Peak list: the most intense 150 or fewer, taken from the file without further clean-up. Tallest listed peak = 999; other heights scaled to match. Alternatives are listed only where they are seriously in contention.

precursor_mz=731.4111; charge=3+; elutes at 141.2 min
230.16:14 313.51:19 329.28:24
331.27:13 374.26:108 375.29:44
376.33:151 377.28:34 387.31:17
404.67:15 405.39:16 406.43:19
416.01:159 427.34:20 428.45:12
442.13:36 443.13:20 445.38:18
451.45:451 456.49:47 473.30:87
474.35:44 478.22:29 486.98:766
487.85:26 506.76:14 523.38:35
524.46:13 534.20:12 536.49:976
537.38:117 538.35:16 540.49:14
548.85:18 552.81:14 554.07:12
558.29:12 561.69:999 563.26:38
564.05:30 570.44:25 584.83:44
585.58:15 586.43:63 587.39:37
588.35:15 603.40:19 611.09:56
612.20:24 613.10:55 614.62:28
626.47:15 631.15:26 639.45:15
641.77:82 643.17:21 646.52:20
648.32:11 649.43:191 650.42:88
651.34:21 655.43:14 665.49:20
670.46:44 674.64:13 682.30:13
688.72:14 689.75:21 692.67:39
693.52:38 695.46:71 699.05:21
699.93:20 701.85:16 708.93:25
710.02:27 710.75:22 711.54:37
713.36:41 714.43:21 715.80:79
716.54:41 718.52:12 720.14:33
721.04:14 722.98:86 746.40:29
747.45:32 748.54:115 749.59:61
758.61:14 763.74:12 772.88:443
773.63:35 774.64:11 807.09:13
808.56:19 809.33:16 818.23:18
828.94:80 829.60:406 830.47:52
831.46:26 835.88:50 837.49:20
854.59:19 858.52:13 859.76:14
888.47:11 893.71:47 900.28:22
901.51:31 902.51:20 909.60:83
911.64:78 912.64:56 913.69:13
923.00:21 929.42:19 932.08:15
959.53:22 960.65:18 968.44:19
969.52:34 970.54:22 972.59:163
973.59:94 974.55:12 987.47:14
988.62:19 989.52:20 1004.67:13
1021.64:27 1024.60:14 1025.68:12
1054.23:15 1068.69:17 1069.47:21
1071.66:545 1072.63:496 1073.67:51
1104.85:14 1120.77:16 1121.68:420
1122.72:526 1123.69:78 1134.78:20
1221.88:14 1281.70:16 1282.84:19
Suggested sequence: (tmt)-QGTQEGAAVPIYVIC(cam)K(tmt)
How sure: 99%
Chemical formula: C92[13C]8H164N22[15N]2O28S; Calculated mass: 2191.2077 Da; Intensity explained: 56%; Protein's organism: Homo sapiens; Residues whose order the peaks leave open: Q1-G6, P10-I11, I14-C15
Peaks accounted for: 376.33 -> y(1) | 377.28 -> y(1) isotope | 416.01 -> b(6)^2+ | 451.45 -> b(7)^2+ | 486.98 -> b(8)^2+ | 536.49 -> b(9)^2+ or y(2) | 561.69 -> y(7)^2+ | 611.09 -> y(8)^2+ | 641.77 -> b(11)^2+ | 646.52 -> y(9)^2+ | 649.43 -> y(3) | 650.42 -> y(3) isotope | 722.98 -> b(12)^2+ | 748.54 -> y(4) | 749.59 -> y(4) isotope | 772.88 -> b(13)^2+ | 901.51 -> b(7) | 902.51 -> b(7) isotope | 911.64 -> y(5) | 912.64 -> y(5) isotope | 972.59 -> b(8) | 973.59 -> b(8) isotope | 1071.66 -> b(9) | 1121.68 -> y(7)

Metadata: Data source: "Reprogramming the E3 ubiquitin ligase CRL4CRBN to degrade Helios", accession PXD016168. Material from Homo sapiens was analysed. Recorded for this sample: run type: fraction series; strain: Jurkat; material: cells; health: T-cell acute lymphoblastic leukemia cell line; time: 4 hours; tmt channels: vehicle (DMSO) x3, ALV1 1 µM, ALV2 1 µM; fraction: 21. Cleaved with trypsin. Spectra were acquired by CID fragmentation; the instrument was Orbitrap Fusion Lumos. MS2 resolution: low (0.5 m/z tolerance).